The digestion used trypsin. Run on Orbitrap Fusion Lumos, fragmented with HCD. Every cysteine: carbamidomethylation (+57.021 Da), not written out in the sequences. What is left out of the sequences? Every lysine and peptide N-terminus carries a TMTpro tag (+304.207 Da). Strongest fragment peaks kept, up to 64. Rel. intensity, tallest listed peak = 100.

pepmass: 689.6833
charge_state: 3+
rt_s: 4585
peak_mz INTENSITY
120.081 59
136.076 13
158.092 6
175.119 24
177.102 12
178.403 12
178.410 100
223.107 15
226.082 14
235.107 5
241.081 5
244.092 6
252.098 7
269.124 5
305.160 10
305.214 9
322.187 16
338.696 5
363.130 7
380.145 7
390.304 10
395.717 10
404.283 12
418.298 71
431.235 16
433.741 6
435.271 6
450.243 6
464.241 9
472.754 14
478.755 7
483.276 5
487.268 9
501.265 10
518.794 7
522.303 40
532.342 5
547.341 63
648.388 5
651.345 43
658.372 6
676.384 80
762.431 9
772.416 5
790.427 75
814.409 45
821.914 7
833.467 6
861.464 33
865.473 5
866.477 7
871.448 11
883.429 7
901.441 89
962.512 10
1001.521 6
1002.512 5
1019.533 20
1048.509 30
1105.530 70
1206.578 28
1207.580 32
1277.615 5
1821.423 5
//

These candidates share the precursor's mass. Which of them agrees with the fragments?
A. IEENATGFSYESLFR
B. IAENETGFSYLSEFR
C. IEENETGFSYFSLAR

Candidate A, IEENATGFSYESLFR.

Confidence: 0.99
Annotated peaks: 120.08 imm F, 136.08 imm Y, 158.09 y(1)-NH3, 175.12 y(1), 226.08 internal-EN-H2O, 235.11 internal-FS, 244.09 internal-EN, 305.16 y(2)-NH3, 305.21 whole tag, 322.19 y(2), 380.15 internal-SYE, 390.30 a(1), 418.30 b(1), 435.27 y(3), 522.30 y(4), 547.34 b(2), 648.39 a(3), 651.35 y(5), 658.37 b(3)-H2O, 676.38 b(3), 762.43 a(4), 772.42 b(4)-H2O, 790.43 b(4), 814.41 y(6), 833.47 a(5), 861.46 b(5), 883.43 y(7)-H2O, 901.44 y(7), 962.51 b(6), 1001.52 b(7)-H2O, 1002.51 b(7)-NH3, 1019.53 b(7), 1048.51 y(8), 1105.53 y(9), 1206.58 y(10), 1207.58 y(10) 13C, 1277.62 y(11)